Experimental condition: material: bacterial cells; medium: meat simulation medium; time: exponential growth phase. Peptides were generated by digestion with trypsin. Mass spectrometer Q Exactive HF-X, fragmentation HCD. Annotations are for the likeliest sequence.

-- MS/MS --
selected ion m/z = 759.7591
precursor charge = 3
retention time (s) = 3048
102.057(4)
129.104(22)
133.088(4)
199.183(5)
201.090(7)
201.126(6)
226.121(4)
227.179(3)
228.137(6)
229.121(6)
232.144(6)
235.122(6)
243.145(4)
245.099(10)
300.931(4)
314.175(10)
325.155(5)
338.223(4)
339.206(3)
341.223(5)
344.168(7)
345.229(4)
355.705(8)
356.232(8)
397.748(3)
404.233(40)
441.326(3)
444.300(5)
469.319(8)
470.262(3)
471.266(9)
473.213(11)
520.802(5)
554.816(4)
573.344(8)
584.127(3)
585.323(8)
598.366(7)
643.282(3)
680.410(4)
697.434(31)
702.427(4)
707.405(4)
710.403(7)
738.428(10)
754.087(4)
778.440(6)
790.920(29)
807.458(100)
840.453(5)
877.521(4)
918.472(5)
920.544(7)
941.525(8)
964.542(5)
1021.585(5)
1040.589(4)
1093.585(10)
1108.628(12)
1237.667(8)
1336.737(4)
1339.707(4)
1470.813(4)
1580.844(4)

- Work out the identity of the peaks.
  232.144 -> y2 | 345.229 -> y3 | 444.300 -> y4 | 573.344 -> y5 | 710.403 -> y6 | 355.705 -> y6++ | 807.458 -> y7 | 404.233 -> y7++ | 920.544 -> y8 | 1021.585 -> y9 | 1108.628 -> y10 | 554.816 -> y10++ | 1237.667 -> y11 | 1336.737 -> y12 | 1580.844 -> y14 | 790.920 -> y14++ | 840.453 -> y15++ | 243.145 -> b2 | 356.232 -> b3 | 469.319 -> b4 | 598.366 -> b5 | 697.434 -> b6 | 397.748 -> b7++ | 941.525 -> b8 | 471.266 -> b8++ | 1040.589 -> b9 | 520.802 -> b9++ | 585.323 -> b10++ | 1470.813 -> b13 | 226.121 -> b2-NH3 | 338.223 -> b3-H2O | 339.206 -> b3-NH3 | 680.410 -> b6-NH3 | 877.521 -> b8-CH4SO | 1339.707 -> b12-H2O | 441.326 -> a4 | 738.428 -> prec-CH4SO+++ | 754.087 -> prec-NH3+++ | 199.183 -> int(LI-CO) | 201.126 -> int(EV-CO) | 227.179 -> int(LI) | 228.137 -> int(NL) | 229.121 -> int(EV) | 235.122 -> int(PH) | 245.099 -> int(PM[+15.9949]) | 341.223 -> int(NLI) | 344.168 -> int(VPM[+15.9949]) | 473.213 -> int(EVPM[+15.9949]) | 102.057 -> E immonium

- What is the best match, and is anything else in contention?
  KNLIEVPM[+15.9949]VESTIPHEVIGR
Est. probability: 99%
Not ruled out: -
Further peaks fit a co-eluting peptide: AELIESVATSTGLTK, charge 2, m/z 760.42; its peaks: 201.090 -> b2 | 314.175 -> b3 | 707.405 -> y7 | 778.440 -> y8 | 964.542 -> y10 | 1093.585 -> y11